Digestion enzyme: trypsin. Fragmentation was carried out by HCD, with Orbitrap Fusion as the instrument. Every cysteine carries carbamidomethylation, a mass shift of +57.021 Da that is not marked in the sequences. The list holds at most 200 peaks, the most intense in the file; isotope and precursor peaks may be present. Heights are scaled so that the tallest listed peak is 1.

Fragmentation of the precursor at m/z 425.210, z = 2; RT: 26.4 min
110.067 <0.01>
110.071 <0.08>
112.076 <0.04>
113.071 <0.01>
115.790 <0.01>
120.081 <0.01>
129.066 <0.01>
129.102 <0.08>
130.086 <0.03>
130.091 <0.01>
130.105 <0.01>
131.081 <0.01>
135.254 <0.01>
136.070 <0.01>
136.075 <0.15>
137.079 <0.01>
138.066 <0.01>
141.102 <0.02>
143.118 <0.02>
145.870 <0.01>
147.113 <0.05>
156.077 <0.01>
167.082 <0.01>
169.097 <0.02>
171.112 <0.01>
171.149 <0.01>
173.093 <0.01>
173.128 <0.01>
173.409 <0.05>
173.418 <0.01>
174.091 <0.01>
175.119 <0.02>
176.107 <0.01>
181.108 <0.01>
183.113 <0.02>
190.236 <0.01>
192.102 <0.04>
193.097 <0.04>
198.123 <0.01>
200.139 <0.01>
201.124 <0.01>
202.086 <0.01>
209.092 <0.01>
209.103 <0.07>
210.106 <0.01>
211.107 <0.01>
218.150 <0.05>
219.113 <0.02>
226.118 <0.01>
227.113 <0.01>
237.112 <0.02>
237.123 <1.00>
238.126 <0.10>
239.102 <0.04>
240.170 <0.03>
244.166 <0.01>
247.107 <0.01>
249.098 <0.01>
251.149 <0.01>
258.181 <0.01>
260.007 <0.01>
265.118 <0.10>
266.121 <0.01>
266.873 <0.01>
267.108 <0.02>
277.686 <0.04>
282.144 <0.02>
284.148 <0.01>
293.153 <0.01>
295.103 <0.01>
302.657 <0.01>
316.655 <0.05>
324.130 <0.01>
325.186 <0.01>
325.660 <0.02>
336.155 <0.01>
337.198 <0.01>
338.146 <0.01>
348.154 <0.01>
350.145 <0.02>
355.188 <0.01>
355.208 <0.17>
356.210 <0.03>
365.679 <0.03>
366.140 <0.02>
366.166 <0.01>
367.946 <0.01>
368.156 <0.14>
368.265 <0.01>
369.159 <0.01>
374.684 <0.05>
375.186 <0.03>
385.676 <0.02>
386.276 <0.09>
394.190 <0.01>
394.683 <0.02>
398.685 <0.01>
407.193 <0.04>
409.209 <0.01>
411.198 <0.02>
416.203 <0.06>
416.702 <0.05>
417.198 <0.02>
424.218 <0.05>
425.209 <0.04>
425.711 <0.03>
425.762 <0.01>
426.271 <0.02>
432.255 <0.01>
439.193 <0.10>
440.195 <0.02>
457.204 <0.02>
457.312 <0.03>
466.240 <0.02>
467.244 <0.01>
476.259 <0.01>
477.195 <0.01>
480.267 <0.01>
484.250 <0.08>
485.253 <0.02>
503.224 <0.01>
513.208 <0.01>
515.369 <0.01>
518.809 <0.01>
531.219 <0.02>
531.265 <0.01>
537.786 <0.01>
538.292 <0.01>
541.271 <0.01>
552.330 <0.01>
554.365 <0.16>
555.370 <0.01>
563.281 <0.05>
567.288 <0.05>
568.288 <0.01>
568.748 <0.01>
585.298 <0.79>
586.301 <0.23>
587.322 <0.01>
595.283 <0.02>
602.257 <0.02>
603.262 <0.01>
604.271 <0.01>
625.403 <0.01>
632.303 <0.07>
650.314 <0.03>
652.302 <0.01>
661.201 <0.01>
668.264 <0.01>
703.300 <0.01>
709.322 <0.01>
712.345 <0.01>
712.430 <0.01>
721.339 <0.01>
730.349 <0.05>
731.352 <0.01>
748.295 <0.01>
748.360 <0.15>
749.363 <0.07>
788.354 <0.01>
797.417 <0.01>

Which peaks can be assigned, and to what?
  147.113 y1
  218.150 y2
  355.208 y3
  484.250 y4
  585.298 y5
  293.153 y5 2+
  748.360 y6
  374.684 y6 2+
  265.118 b2
  366.166 b3
  703.300 b6
  129.102 y1-H2O
  130.086 y1-NH3
  200.139 y2-H2O
  201.124 y2-NH3
  337.198 y3-H2O
  466.240 y4-H2O
  567.288 y5-H2O
  284.148 y5-H2O 2+
  730.349 y6-H2O
  365.679 y6-H2O 2+
  247.107 b2-H2O
  348.154 b3-H2O
  477.195 b4-H2O
  237.123 a2
  416.203 prec-H2O 2+
  425.209 prec 2+
  181.108 internal HA-CO
  209.103 internal HA
  249.098 internal EH-H2O
  267.108 internal EH
  338.146 internal EHA
  350.145 internal TEH-H2O
  368.156 internal TEH
  439.193 internal TEHA
  531.219 internal YTEH
  110.071 H immonium
  136.075 Y immonium
  130.105 y1-H2O isotope
  137.079 Y immonium isotope
  210.106 internal HA isotope
  238.126 a2 isotope
  266.121 b2 isotope
  356.210 y3 isotope
  369.159 internal TEH isotope
  375.186 y6 2+ isotope
  416.702 prec-H2O 2+ isotope
  425.711 prec 2+ isotope
  440.195 internal TEHA isotope
  467.244 y4-H2O isotope
  485.253 y4 isotope
  568.288 y5-H2O isotope
  586.301 y5 isotope
  731.352 y6-H2O isotope
  749.363 y6 isotope

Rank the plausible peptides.
TYTEHAK
Probability correct: 0.99
Next best: none found

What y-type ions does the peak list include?
y1, y2, y3, y4, y5 and y6.